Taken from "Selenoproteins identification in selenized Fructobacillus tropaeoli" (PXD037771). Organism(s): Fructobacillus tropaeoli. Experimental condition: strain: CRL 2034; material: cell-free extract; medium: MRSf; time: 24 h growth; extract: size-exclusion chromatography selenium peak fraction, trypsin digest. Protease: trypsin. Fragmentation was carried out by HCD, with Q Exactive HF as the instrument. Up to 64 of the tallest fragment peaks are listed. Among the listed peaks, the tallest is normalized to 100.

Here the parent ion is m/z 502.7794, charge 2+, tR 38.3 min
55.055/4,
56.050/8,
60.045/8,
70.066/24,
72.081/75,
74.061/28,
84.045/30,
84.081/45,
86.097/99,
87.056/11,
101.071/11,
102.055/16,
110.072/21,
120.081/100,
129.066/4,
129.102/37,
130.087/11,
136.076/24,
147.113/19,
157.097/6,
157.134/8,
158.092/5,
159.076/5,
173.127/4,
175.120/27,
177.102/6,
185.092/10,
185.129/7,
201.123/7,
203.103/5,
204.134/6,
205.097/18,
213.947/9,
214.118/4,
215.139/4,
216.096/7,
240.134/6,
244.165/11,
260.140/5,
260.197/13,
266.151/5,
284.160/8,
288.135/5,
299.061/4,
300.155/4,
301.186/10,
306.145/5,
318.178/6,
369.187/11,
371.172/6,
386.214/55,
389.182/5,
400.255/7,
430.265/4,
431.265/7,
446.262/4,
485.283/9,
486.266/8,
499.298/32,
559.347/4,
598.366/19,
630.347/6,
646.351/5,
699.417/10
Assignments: P immonium at 70.07 | V immonium at 72.08 | T immonium at 74.06 | L/I immonium at 86.10 | N immonium at 87.06 | F immonium at 120.08 | y1-17 at 158.09 | internal GT at 159.08 | internal TV-28 at 173.13 | y1 at 175.12 | a2 at 177.10 | internal TT-18 at 185.09 | internal TV at 201.12 | internal TT at 203.10 | b2 at 205.10 | b3-18 at 288.14 | b3 at 306.15 | y3-17 at 369.19 | y3 at 386.21 | b4-18 at 389.18 | y4 at 499.30 | y5 at 598.37 | y6 at 699.42
Possible peptides:
1. FGTTVIPNR: 99%
Chemical formula: C45H73N13O13
Precursor error: -0.8 ppm
Share of listed intensity explained: 57%
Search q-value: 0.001
Measured neutral mass: 1003.544 Da